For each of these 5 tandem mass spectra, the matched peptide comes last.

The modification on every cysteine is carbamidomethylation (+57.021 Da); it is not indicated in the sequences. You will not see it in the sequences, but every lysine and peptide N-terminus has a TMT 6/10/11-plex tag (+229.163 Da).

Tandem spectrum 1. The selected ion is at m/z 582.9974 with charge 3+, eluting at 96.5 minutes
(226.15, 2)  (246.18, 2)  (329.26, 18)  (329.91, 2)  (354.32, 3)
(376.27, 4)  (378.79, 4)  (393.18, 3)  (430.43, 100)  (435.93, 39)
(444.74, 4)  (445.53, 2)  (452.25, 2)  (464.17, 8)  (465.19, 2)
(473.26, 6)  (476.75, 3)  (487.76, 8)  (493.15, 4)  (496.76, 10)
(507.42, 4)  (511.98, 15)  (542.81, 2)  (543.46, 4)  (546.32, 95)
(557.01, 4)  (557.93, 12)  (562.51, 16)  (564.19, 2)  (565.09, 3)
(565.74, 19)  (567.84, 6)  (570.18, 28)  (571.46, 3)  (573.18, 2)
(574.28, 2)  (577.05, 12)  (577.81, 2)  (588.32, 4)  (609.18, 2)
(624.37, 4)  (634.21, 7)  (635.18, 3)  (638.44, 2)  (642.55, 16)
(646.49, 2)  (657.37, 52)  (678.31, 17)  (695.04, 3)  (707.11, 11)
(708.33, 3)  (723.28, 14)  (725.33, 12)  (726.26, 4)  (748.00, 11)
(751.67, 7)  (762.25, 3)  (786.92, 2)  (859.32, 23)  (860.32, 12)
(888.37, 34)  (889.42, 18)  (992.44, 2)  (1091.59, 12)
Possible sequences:
- LAPITYPQGLAM[Oxidation]AR (99%)
Intensity explained: 41%
Bonds covered: 9 of 13
From protein: Ras-related C3 botulinum toxin substrate 3 (Rac3, P60764)
Location: 134-147
Taxon: Mus musculus
Measured neutral mass: 1745.970 Da
Ions assigned:
(226.15, 2)(unassigned)  (246.18, 2)(y2)  (329.26, 18)(unassigned)  (329.91, 2)(unassigned)  (354.32, 3)(unassigned)
(376.27, 4)(unassigned)  (378.79, 4)(unassigned)  (393.18, 3)(y3)  (430.43, 100)(y8++)  (435.93, 39)(unassigned)
(444.74, 4)(unassigned)  (445.53, 2)(unassigned)  (452.25, 2)(unassigned)  (464.17, 8)(y4)  (465.19, 2)(y4 13C)
(473.26, 6)(unassigned)  (476.75, 3)(unassigned)  (487.76, 8)(unassigned)  (493.15, 4)(unassigned)  (496.76, 10)(unassigned)
(507.42, 4)(unassigned)  (511.98, 15)(y9++)  (542.81, 2)(unassigned)  (543.46, 4)(unassigned)  (546.32, 95)(unassigned)
(557.01, 4)(unassigned)  (557.93, 12)(unassigned)  (562.51, 16)(y10++)  (564.19, 2)(unassigned)  (565.09, 3)(unassigned)
(565.74, 19)(unassigned)  (567.84, 6)(unassigned)  (570.18, 28)(unassigned)  (571.46, 3)(unassigned)  (573.18, 2)(unassigned)
(574.28, 2)(unassigned)  (577.05, 12)(unassigned)  (577.81, 2)(unassigned)  (588.32, 4)(unassigned)  (609.18, 2)(unassigned)
(624.37, 4)(b4)  (634.21, 7)(y6)  (635.18, 3)(y6 13C)  (638.44, 2)(unassigned)  (642.55, 16)(b10++)
(646.49, 2)(unassigned)  (657.37, 52)(unassigned)  (678.31, 17)(b11++)  (695.04, 3)(unassigned)  (707.11, 11)(unassigned)
(708.33, 3)(unassigned)  (723.28, 14)(unassigned)  (725.33, 12)(b5)  (726.26, 4)(b5 13C)  (748.00, 11)(unassigned)
(751.67, 7)(unassigned)  (762.25, 3)(y7)  (786.92, 2)(b13++)  (859.32, 23)(y8)  (860.32, 12)(y8 13C)
(888.37, 34)(b6)  (889.42, 18)(b6 13C)  (992.44, 2)(unassigned)  (1091.59, 12)(unassigned)

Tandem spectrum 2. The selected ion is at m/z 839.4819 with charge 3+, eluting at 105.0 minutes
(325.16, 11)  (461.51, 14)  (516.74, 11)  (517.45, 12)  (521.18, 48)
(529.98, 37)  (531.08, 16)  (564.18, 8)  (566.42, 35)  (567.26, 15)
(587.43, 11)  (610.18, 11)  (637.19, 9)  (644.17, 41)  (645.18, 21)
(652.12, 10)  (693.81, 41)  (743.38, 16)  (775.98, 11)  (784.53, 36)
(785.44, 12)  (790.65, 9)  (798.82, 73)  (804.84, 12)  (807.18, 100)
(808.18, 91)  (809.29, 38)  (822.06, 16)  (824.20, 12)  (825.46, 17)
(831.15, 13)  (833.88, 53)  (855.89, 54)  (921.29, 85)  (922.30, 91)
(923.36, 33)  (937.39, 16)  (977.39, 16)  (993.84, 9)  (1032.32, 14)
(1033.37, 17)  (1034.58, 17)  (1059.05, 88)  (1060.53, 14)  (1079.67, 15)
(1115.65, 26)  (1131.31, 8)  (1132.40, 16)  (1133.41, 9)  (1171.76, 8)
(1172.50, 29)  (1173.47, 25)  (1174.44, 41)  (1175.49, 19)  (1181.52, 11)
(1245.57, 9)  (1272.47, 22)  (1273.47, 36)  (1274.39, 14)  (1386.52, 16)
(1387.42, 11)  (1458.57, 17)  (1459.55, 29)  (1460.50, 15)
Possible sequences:
- MAVLYPQVIVDHPFLYLIR (99%)
Intensity explained: 39%
Bonds covered: 13 of 18
From protein: Neuroserpin (Serpini1, O35684)
Location: 363-381
Taxon: Mus musculus
Measured neutral mass: 2515.424 Da
Ions assigned:
(325.16, 11)(unassigned)  (461.51, 14)(unassigned)  (516.74, 11)(b7++)  (517.45, 12)(unassigned)  (521.18, 48)(unassigned)
(529.98, 37)(unassigned)  (531.08, 16)(unassigned)  (564.18, 8)(y4)  (566.42, 35)(unassigned)  (567.26, 15)(unassigned)
(587.43, 11)(y9++)  (610.18, 11)(unassigned)  (637.19, 9)(y10++)  (644.17, 41)(b4)  (645.18, 21)(b4 13C)
(652.12, 10)(unassigned)  (693.81, 41)(y11++)  (743.38, 16)(unassigned)  (775.98, 11)(unassigned)  (784.53, 36)(unassigned)
(785.44, 12)(unassigned)  (790.65, 9)(unassigned)  (798.82, 73)(b12++)  (804.84, 12)(unassigned)  (807.18, 100)(b5 or y13++)
(808.18, 91)(unassigned)  (809.29, 38)(unassigned)  (822.06, 16)(unassigned)  (824.20, 12)(y6)  (825.46, 17)(unassigned)
(831.15, 13)(unassigned)  (833.88, 53)(unassigned)  (855.89, 54)(y14++)  (921.29, 85)(y7)  (922.30, 91)(unassigned)
(923.36, 33)(unassigned)  (937.39, 16)(y15++)  (977.39, 16)(b15++)  (993.84, 9)(y16++)  (1032.32, 14)(b7)
(1033.37, 17)(unassigned)  (1034.58, 17)(unassigned)  (1059.05, 88)(b16++)  (1060.53, 14)(unassigned)  (1079.67, 15)(unassigned)
(1115.65, 26)(unassigned)  (1131.31, 8)(b8)  (1132.40, 16)(unassigned)  (1133.41, 9)(unassigned)  (1171.76, 8)(b18++)
(1172.50, 29)(unassigned)  (1173.47, 25)(unassigned)  (1174.44, 41)(unassigned)  (1175.49, 19)(unassigned)  (1181.52, 11)(unassigned)
(1245.57, 9)(unassigned)  (1272.47, 22)(y10)  (1273.47, 36)(unassigned)  (1274.39, 14)(unassigned)  (1386.52, 16)(unassigned)
(1387.42, 11)(unassigned)  (1458.57, 17)(b11)  (1459.55, 29)(unassigned)  (1460.50, 15)(unassigned)

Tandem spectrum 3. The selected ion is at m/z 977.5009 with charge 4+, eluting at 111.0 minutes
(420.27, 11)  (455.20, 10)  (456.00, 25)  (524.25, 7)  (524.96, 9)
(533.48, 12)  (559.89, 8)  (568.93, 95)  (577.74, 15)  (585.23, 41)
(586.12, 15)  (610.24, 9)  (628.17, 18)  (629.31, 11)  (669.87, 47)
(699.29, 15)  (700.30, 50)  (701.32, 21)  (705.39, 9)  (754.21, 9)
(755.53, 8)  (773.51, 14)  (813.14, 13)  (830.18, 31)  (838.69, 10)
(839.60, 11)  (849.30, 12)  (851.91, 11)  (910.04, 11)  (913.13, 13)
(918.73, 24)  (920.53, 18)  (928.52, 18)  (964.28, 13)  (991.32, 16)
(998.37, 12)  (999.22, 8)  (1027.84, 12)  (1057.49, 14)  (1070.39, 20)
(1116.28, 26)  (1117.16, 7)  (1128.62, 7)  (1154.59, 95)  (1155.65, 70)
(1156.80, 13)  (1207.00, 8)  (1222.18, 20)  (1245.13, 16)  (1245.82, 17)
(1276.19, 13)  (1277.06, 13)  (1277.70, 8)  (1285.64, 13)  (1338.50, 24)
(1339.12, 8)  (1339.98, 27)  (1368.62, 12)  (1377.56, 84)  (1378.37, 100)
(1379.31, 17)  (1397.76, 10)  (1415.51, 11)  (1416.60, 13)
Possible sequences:
- AEPTPLASSAPPAGSLYSSPVNSSAPLAEDIDPELAR (90%)
Intensity explained: 44%
Bonds covered: 12 of 36
From protein: Hepatocyte growth factor-regulated tyrosine kinase substrate (Hgs, Q99LI8)
Location: 292-328
Taxon: Mus musculus
Measured neutral mass: 3905.974 Da
Ions assigned:
(420.27, 11)(unassigned)  (455.20, 10)(unassigned)  (456.00, 25)(unassigned)  (524.25, 7)(unassigned)  (524.96, 9)(unassigned)
(533.48, 12)(unassigned)  (559.89, 8)(unassigned)  (568.93, 95)(unassigned)  (577.74, 15)(unassigned)  (585.23, 41)(y5)
(586.12, 15)(y5 13C)  (610.24, 9)(b4-H2O)  (628.17, 18)(b4)  (629.31, 11)(unassigned)  (669.87, 47)(y12++)
(699.29, 15)(unassigned)  (700.30, 50)(y6)  (701.32, 21)(y6 13C)  (705.39, 9)(y13++)  (754.21, 9)(unassigned)
(755.53, 8)(unassigned)  (773.51, 14)(unassigned)  (813.14, 13)(unassigned)  (830.18, 31)(unassigned)  (838.69, 10)(unassigned)
(839.60, 11)(unassigned)  (849.30, 12)(y16++)  (851.91, 11)(unassigned)  (910.04, 11)(unassigned)  (913.13, 13)(unassigned)
(918.73, 24)(unassigned)  (920.53, 18)(unassigned)  (928.52, 18)(y8)  (964.28, 13)(b18++)  (991.32, 16)(y19++)
(998.37, 12)(unassigned)  (999.22, 8)(unassigned)  (1027.84, 12)(unassigned)  (1057.49, 14)(y9)  (1070.39, 20)(unassigned)
(1116.28, 26)(y21++)  (1117.16, 7)(unassigned)  (1128.62, 7)(y10)  (1154.59, 95)(b10)  (1155.65, 70)(b10 13C)
(1156.80, 13)(unassigned)  (1207.00, 8)(unassigned)  (1222.18, 20)(unassigned)  (1245.13, 16)(unassigned)  (1245.82, 17)(unassigned)
(1276.19, 13)(b25-H2O++)  (1277.06, 13)(unassigned)  (1277.70, 8)(unassigned)  (1285.64, 13)(unassigned)  (1338.50, 24)(y12)
(1339.12, 8)(unassigned)  (1339.98, 27)(unassigned)  (1368.62, 12)(unassigned)  (1377.56, 84)(y27++)  (1378.37, 100)(unassigned)
(1379.31, 17)(unassigned)  (1397.76, 10)(unassigned)  (1415.51, 11)(unassigned)  (1416.60, 13)(unassigned)

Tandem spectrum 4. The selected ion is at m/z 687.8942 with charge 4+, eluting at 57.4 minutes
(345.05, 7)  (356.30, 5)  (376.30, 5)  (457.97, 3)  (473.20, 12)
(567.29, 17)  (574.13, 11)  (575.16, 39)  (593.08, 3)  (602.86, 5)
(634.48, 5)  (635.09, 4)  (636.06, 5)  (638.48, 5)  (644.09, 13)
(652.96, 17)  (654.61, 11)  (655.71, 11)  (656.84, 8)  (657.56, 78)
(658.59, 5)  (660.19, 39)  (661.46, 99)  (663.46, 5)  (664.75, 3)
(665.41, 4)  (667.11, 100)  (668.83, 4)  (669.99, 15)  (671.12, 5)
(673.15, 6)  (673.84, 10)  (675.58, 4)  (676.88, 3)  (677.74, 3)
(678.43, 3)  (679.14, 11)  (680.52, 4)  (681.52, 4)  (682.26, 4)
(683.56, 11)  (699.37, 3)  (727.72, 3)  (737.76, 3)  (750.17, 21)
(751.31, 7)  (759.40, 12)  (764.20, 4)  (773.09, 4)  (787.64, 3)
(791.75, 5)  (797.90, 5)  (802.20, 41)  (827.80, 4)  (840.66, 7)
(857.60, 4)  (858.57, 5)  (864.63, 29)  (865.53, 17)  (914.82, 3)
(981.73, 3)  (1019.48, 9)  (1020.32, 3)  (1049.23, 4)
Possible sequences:
- DIPRPILLGAGPNRPSDGGYPK (99%)
Intensity explained: 36%
Bonds covered: 7 of 21
From protein: von Willebrand factor A domain-containing protein 5A (AW551984, Q8BGF0)
Location: 607-628
Taxon: Mus musculus
Measured neutral mass: 2747.548 Da
Ions assigned:
(345.05, 7)(b1)  (356.30, 5)(unassigned)  (376.30, 5)(y1)  (457.97, 3)(unassigned)  (473.20, 12)(y2)
(567.29, 17)(b14+++)  (574.13, 11)(b8++)  (575.16, 39)(unassigned)  (593.08, 3)(unassigned)  (602.86, 5)(unassigned)
(634.48, 5)(unassigned)  (635.09, 4)(unassigned)  (636.06, 5)(unassigned)  (638.48, 5)(unassigned)  (644.09, 13)(unassigned)
(652.96, 17)(unassigned)  (654.61, 11)(unassigned)  (655.71, 11)(unassigned)  (656.84, 8)(unassigned)  (657.56, 78)(unassigned)
(658.59, 5)(unassigned)  (660.19, 39)(y10++)  (661.46, 99)(unassigned)  (663.46, 5)(unassigned)  (664.75, 3)(unassigned)
(665.41, 4)(unassigned)  (667.11, 100)(b11++ or b17+++)  (668.83, 4)(unassigned)  (669.99, 15)(unassigned)  (671.12, 5)(unassigned)
(673.15, 6)(unassigned)  (673.84, 10)(unassigned)  (675.58, 4)(unassigned)  (676.88, 3)(unassigned)  (677.74, 3)(unassigned)
(678.43, 3)(unassigned)  (679.14, 11)(unassigned)  (680.52, 4)(unassigned)  (681.52, 4)(unassigned)  (682.26, 4)(unassigned)
(683.56, 11)(precursor-H2O++++)  (699.37, 3)(unassigned)  (727.72, 3)(unassigned)  (737.76, 3)(unassigned)  (750.17, 21)(y5)
(751.31, 7)(y5 13C)  (759.40, 12)(b20+++)  (764.20, 4)(unassigned)  (773.09, 4)(unassigned)  (787.64, 3)(unassigned)
(791.75, 5)(unassigned)  (797.90, 5)(unassigned)  (802.20, 41)(y21+++)  (827.80, 4)(unassigned)  (840.66, 7)(unassigned)
(857.60, 4)(unassigned)  (858.57, 5)(unassigned)  (864.63, 29)(unassigned)  (865.53, 17)(unassigned)  (914.82, 3)(unassigned)
(981.73, 3)(unassigned)  (1019.48, 9)(y18++ or b18-H2O++)  (1020.32, 3)(unassigned)  (1049.23, 4)(unassigned)

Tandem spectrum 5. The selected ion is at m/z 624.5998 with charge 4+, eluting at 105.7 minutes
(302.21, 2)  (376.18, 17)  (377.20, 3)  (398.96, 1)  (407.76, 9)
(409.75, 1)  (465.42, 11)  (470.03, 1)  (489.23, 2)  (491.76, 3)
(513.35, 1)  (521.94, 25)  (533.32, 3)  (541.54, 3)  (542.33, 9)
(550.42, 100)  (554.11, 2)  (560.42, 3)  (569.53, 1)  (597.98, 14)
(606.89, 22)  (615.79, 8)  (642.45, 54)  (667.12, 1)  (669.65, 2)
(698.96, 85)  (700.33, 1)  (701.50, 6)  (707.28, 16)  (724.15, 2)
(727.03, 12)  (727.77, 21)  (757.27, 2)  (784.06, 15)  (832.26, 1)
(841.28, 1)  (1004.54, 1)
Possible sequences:
- LAYELYTEALGIDPNNIK (99%)
Intensity explained: 85%
Bonds covered: 9 of 17
From protein: DnaJ homolog subfamily C member 7 (Dnajc7, Q9QYI3)
Location: 274-291
Taxon: Mus musculus
Measured neutral mass: 2494.370 Da
Ions assigned:
(302.21, 2)(unassigned)  (376.18, 17)(y1)  (377.20, 3)(y1 13C)  (398.96, 1)(unassigned)  (407.76, 9)(y5++)
(409.75, 1)(unassigned)  (465.42, 11)(y6++)  (470.03, 1)(unassigned)  (489.23, 2)(y2)  (491.76, 3)(b6++)
(513.35, 1)(unassigned)  (521.94, 25)(y7++)  (533.32, 3)(unassigned)  (541.54, 3)(unassigned)  (542.33, 9)(b7++)
(550.42, 100)(y8++)  (554.11, 2)(unassigned)  (560.42, 3)(unassigned)  (569.53, 1)(unassigned)  (597.98, 14)(unassigned)
(606.89, 22)(y9++)  (615.79, 8)(unassigned)  (642.45, 54)(y10++ or b9++)  (667.12, 1)(unassigned)  (669.65, 2)(unassigned)
(698.96, 85)(b10++)  (700.33, 1)(unassigned)  (701.50, 6)(unassigned)  (707.28, 16)(y11++)  (724.15, 2)(unassigned)
(727.03, 12)(unassigned)  (727.77, 21)(b11++)  (757.27, 2)(y12++)  (784.06, 15)(b12++)  (832.26, 1)(unassigned)
(841.28, 1)(unassigned)  (1004.54, 1)(unassigned)

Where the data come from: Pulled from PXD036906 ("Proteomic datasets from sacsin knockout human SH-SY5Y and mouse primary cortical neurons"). Derived from Mus musculus. The study asks how loss of sacsin, the protein mutated in the inherited cerebellar ataxia ARSACS, causes cellular deficits. Sacsin knockout and wild type human SH-SY5Y cells and mouse primary cortical neurons were profiled by proteome, phosphoproteome, kinome and surfaceome analyses. The single run here is a TMT-multiplexed primary neuron proteome search result that combines both genotypes. The peptides come from proteins digested with trypsin. Spectra were acquired by CID fragmentation. Fragments were measured at unit resolution, so match them within 0.5 m/z.